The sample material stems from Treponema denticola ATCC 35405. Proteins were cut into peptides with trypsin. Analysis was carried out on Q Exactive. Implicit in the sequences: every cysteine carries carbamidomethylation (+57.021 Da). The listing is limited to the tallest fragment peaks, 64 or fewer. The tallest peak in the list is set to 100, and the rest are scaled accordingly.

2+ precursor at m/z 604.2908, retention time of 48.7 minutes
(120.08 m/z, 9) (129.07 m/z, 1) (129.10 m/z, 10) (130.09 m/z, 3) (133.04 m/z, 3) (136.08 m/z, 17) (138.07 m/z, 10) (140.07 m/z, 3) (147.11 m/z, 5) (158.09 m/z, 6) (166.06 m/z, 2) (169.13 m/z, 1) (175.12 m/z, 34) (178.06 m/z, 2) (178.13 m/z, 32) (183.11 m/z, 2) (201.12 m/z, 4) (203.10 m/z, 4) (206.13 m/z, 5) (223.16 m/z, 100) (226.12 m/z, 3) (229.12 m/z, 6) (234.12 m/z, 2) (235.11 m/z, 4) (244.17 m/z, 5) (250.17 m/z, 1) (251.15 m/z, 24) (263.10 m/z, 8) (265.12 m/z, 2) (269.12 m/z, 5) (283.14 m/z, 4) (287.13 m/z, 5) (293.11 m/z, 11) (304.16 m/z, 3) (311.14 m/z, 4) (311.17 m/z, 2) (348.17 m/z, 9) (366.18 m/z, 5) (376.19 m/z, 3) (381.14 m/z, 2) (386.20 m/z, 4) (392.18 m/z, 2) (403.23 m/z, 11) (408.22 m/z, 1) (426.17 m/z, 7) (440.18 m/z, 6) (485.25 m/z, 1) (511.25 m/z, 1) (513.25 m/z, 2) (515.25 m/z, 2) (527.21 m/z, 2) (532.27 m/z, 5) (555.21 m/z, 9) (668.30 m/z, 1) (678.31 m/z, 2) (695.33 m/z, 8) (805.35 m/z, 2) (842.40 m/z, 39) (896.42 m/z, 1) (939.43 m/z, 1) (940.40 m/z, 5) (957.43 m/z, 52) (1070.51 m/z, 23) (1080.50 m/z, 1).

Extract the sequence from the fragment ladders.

A precursor at m/z 604.2908 with charge 2+ means a neutral mass of 1206.567 Da.

y ions read from the C-terminal end; the starting point is water plus a proton (19.018):
y1 175.12: +156.10 = R
y2 304.16: +129.04 = E
y3 403.23: +99.07 = V
y4 532.27: +129.04 = E
y5 695.33: +163.06 = Y
y6 842.40: +147.07 = F
y7 957.43: +115.03 = D
y8 1070.51: +113.08 = L/I
Gap between the last y ion and the whole peptide (MH+): 137.06 = H

The b series is read from the N-terminus and starts from a proton (1.007):
b2 251.15: +250.14 = a gap that fits H + L/I (order open)
b3 366.18: +115.03 = D
b4 513.25: +147.07 = F
b6 805.35: +292.10 = a gap that fits E + Y (order open)
The last b ion falls 384.21 short of MH+ minus water, which corresponds to unidentified residues

Record: peptide HIDFYEVER, matched; mass 1206.567 Da, calculated. Note that the steps do not separate L from I.

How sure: 0.99
Peak labels: 120.08 (Imm-F), 136.08 (Imm-Y), 158.09 (y1-NH3), 175.12 (y1), 201.12 (ID-CO internal), 223.16 (a2), 229.12 (ID internal), 235.11 (DF-CO internal), 251.15 (b2), 263.10 (DF internal), 265.12 (YE-CO internal), 283.14 (FY-CO internal), 287.13 (y2-NH3), 293.11 (YE internal), 304.16 (y2), 311.14 (FY internal), 366.18 (b3), 376.19 (IDF internal), 386.20 (y3-NH3), 392.18 (YEV internal), 403.23 (y3), 426.17 (DFY internal), 440.18 (FYE internal), 485.25 (a4), 513.25 (b4), 532.27 (y4), 555.21 (DFYE internal), 678.31 (y5-NH3), 695.33 (y5), 805.35 (b6), 842.40 (y6), 939.43 (y7-H2O), 940.40 (y7-NH3), 957.43 (y7), 1070.51 (y8)